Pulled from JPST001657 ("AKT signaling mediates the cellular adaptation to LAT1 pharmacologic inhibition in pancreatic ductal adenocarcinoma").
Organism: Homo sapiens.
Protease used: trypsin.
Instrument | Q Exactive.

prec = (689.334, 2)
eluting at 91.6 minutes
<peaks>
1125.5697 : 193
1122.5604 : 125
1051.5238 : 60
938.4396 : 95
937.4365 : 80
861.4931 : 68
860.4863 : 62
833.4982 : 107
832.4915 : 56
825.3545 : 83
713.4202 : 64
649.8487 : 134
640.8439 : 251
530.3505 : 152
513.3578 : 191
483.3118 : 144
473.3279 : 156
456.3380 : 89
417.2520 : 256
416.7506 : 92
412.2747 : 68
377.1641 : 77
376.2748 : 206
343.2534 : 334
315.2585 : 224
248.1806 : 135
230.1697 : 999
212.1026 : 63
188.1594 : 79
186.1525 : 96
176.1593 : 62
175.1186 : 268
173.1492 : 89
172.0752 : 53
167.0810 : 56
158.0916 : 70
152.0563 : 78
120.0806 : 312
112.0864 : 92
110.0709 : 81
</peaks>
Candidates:
1. (tmt)-LLGMS(ph)FMNR, probability 99%
Elemental formula: C54[13C]4H98N14[15N]O17PS2 | Matched intensity: 50% | Cleavages seen: 4 of 8 | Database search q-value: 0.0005 | Protein match: Leucyl-cystinyl aminopeptidase (LNPEP, Q9UIQ6) | Residues: 76-84 | Protein's organism: Homo sapiens | Measured neutral mass: 1376.653 Da
Annotated peaks:
112.09  imm(R-NH3)
120.08  imm(F)
158.09  y1-NH3
175.12  y1
230.17  tag ion
315.26  a1
343.25  b1
456.34  b2
513.36  b3
713.42  b5-H3PO4
860.49  b6-H3PO4
861.49  b6-H3PO4 isotope
937.44  y8-H3PO4
938.44  y8-H3PO4 isotope